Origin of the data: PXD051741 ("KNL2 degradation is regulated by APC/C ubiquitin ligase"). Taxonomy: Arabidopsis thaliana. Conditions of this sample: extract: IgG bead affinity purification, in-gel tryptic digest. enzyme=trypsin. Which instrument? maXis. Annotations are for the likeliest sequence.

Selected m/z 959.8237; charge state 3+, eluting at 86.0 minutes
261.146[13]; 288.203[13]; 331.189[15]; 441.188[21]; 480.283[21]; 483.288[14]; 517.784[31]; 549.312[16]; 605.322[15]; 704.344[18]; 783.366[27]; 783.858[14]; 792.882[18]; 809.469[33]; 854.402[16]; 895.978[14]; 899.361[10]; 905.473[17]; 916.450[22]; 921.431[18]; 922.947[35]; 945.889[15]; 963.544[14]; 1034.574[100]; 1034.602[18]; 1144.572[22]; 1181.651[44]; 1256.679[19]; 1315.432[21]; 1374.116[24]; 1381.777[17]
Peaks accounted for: 288.203 y2 +LR | 549.312 y4 +FN | 809.469 y6 +FI | 1034.574 y8 +PQ | 517.784 y8(2+) | 1181.651 y9 +F | 1381.777 y11 +SL | 783.366 b14-H2O(2+) | 783.858 b14-NH3(2+)
Candidate peptides:
* KDDPASFTLNPYFSLFPQFIFNLR - 90%
Formula: C139H197N31O36
Calculated mass: 2876.4538 Da
Precursor mass error: -1.6 ppm
Bond coverage: 6 of 23
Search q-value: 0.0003
Stretches of unproven order: K1-F13, S14-L15, P17-Q18, F19-I20, F21-N22, L23-R24